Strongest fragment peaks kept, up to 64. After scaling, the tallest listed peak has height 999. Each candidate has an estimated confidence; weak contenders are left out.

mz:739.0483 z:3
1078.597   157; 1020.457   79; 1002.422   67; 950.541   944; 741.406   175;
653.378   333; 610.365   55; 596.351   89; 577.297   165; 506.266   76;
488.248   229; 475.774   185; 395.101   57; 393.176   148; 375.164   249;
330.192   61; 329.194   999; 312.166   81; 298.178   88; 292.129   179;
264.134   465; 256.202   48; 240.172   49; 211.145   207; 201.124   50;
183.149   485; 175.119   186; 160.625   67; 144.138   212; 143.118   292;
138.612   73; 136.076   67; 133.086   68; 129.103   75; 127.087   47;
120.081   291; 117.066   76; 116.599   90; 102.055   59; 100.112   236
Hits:
1) (cam)-SFTLASSETGVGAPISGPGIPGR - weak
Assigned peaks: 102.06 is imm(E); 117.07 is a1; 120.08 is imm(F); 175.12 is y1; 183.15 is int(PI-CO); 201.12 is int(IS); 211.15 is int(PI); 264.13 is a2; 292.13 is b2; 298.18 is int(PIS); 312.17 is y3-NH3; 329.19 is y3; 375.16 is b3-H2O; 393.18 is b3; 475.77 is y10^2; 488.25 is b4-H2O; 506.27 is b4; 577.30 is b5; 596.35 is y6; 653.38 is y7; 950.54 is y10; 1020.46 is b10-H2O; 1078.60 is y12

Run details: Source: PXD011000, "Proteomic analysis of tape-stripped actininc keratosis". Derived from Homo sapiens. Proteolytic enzyme: trypsin. The mass spectrometer used was Q Exactive, with HCD as the fragmentation method.